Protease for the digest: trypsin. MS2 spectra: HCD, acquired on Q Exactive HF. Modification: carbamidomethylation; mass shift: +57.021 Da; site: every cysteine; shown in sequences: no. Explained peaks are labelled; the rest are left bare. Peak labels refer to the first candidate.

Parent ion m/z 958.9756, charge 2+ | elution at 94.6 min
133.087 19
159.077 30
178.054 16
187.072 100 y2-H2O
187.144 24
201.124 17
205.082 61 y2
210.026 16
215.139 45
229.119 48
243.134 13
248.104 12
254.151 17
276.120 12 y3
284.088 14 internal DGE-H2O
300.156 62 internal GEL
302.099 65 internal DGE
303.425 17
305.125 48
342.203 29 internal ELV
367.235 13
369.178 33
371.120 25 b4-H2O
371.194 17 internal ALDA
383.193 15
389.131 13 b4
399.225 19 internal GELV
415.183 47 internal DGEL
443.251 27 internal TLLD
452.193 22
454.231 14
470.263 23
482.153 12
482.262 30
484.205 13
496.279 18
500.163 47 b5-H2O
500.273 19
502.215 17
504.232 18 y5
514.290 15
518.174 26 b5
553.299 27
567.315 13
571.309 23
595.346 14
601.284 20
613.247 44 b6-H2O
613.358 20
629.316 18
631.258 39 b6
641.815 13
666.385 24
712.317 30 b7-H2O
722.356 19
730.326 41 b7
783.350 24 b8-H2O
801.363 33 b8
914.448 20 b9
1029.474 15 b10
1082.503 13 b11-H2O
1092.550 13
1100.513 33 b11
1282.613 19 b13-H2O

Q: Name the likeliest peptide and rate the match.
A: ESDGELVALDAVTLLDADA
Chance of being right: 0.99
Also possible: none

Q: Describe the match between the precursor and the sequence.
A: Using the theoretical m/z of 958.9704, one obtains an error of +5.4 ppm.

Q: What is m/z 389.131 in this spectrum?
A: At m/z 389.131 the ion is b4, which denotes the first 4 residues (ESDG), charge 1+.

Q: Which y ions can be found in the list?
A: y2, y3 and y5.